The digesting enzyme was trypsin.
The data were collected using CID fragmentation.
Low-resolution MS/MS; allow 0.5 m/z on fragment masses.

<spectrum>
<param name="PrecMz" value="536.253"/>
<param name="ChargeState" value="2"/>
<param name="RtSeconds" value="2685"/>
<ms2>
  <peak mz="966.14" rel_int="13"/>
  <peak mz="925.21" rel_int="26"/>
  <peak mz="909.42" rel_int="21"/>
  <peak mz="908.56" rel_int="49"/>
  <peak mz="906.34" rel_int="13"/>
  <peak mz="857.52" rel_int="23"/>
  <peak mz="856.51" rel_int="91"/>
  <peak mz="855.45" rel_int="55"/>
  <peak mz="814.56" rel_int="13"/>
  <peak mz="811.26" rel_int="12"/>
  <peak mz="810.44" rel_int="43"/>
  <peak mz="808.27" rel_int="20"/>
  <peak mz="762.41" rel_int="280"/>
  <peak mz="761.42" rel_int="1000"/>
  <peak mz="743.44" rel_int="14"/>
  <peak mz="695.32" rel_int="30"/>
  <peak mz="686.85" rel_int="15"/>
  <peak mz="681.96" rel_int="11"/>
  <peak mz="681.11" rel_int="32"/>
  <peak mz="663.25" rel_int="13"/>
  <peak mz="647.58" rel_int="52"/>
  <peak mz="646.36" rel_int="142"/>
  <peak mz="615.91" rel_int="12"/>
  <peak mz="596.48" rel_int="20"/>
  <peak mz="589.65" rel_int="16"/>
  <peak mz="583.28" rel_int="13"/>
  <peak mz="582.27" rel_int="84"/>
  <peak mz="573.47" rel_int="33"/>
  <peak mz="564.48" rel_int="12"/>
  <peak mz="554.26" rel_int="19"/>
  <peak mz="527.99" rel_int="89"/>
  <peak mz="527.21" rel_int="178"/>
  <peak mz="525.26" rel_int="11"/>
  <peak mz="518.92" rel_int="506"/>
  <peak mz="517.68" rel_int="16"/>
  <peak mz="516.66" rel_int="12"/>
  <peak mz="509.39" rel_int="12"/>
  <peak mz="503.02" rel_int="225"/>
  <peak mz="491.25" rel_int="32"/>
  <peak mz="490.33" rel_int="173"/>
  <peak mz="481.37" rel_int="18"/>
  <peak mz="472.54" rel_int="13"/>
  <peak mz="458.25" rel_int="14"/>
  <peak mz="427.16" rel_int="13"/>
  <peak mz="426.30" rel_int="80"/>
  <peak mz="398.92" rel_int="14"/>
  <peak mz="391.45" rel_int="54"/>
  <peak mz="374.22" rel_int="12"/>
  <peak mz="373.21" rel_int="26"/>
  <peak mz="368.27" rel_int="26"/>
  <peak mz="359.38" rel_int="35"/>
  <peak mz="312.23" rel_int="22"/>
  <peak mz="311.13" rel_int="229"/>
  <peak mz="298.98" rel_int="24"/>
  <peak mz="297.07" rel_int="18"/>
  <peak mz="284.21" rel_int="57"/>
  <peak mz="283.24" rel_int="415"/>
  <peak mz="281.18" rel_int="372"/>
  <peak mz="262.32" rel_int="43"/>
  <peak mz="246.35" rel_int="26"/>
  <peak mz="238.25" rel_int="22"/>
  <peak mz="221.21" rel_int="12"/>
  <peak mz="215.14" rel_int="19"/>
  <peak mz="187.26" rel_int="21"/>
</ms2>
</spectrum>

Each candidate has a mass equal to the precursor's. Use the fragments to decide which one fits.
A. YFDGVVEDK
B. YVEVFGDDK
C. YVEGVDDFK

It is A, YFDGVVEDK. b and y ions matched in the spectrum: 13 for A, 6 for B and 5 for C.

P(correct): 99%
Peak labels: {"y2": 262.32, "a2": 283.24, "b2": 311.13, "y3-18": 373.21, "y3": 391.45, "b3": 426.30, "b3+i": 427.16, "y4": 490.33, "y4+i": 491.25, "p-18^2": 527.21, "b5": 582.27, "b5+i": 583.28, "y6": 646.36, "y7": 761.42, "y7+i": 762.41, "b7": 810.44, "b7+i": 811.26, "y8": 908.56, "y8+i": 909.42}